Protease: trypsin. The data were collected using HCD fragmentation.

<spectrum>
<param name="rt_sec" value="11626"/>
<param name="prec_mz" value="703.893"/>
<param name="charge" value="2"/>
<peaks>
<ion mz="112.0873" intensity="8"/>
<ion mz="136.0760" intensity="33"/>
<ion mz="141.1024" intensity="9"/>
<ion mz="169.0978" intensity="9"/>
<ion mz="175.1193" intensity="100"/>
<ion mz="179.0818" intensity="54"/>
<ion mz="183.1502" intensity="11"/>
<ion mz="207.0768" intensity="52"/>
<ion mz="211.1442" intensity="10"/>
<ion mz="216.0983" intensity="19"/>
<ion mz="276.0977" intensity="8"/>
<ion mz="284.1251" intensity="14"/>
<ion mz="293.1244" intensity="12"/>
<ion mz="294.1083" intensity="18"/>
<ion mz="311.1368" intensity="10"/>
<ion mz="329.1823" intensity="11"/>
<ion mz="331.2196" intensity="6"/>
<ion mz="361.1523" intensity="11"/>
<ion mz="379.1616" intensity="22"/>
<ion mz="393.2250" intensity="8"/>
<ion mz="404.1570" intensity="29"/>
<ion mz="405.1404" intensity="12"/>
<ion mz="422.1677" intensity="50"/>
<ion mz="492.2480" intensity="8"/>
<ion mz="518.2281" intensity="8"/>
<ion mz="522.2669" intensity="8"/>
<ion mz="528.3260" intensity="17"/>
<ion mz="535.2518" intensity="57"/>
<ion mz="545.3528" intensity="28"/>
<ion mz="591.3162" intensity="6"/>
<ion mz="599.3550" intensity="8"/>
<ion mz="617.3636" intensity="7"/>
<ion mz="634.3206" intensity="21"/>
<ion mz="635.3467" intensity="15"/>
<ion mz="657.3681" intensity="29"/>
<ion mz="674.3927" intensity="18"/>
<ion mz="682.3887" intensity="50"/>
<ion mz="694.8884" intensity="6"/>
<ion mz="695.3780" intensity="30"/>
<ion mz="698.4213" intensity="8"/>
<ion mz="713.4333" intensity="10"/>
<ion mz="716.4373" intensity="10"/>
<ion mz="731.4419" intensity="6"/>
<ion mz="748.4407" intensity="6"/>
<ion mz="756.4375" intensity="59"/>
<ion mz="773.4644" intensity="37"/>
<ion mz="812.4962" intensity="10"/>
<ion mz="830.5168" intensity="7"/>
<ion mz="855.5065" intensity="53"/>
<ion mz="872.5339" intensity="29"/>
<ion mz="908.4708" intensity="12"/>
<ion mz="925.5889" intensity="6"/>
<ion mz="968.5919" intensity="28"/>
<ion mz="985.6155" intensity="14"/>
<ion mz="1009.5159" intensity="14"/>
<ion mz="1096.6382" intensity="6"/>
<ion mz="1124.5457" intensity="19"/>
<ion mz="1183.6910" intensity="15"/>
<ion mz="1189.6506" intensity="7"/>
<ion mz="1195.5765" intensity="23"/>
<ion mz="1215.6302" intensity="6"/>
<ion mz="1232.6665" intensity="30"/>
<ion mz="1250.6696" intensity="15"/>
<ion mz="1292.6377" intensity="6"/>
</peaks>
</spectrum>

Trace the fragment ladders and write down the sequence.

From precursor m/z 703.893 and charge 2+, the neutral mass comes to 1405.771 Da.

The y series goes from the C-terminus, and its starting value is water plus a proton (19.018):
y1 175.1193: +156.1015 = R
y2 331.2196: +156.1003 = R
y4 545.3528: +214.1332 = possibly L/I + T
y5 674.3927: +129.0399 = E
y6 773.4644: +99.0717 = V
y7 872.5339: +99.0695 = V
y8 985.6155: +113.0816 = L/I
The whole peptide (MH+) lies 421.16 above the last y ion, matching an unresolved gap

The b ions, taken from the N-terminus, build up from a proton (1.007):
b1 207.0768: +206.0695 = Y with the terminal +43.01
b2 294.1083: +87.0315 = S
b3 422.1677: +128.0594 = Q
b4 535.2518: +113.0841 = L/I
b5 634.3206: +99.0688 = V
b ion 1232.6665: +598.3459 = an unresolved gap
Last b ion to whole peptide (MH+, less water): 156.10 = R

From these steps alone: [+43.0058]-YSQLVVE[214.1332]RR. Leu and Ile weigh the same, so both are written L.

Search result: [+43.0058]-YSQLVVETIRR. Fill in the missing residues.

TI accounts for the 214.1332 gap (calc. 214.132).
The whole peptide comes to 1405.768 Da, against 1405.771 measured.

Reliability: firm, 99%
Identified fragments:
175.1193  y1
331.2196  y2
545.3528  y4
674.3927  y5
773.4644  y6
872.5339  y7
985.6155  y8
207.0768  b1
294.1083  b2
422.1677  b3
535.2518  b4
634.3206  b5
1232.6665  b10
528.3260  y4-NH3
657.3681  y5-NH3
756.4375  y6-NH3
855.5065  y7-NH3
968.5919  y8-NH3
1183.6910  y10-NH3
276.0977  b2-H2O
404.1570  b3-H2O
405.1404  b3-NH3
518.2281  b4-NH3
1215.6302  b10-NH3
179.0818  a1
694.8884  p-H2O^2+
695.3780  p-NH3^2+
216.0983  internal SQ
329.1823  internal SQL
112.0873  Imm-R-NH3
136.0760  Imm-Y
Probably co-isolated: LPADTC[+57.0215]LLEFAR (2+), giving b2 211.1442, y3 393.2250, y4 522.2669, y6 748.4407, y7 908.4708, y8 1009.5159, y9 1124.5457, y10 1195.5765, y11 1292.6377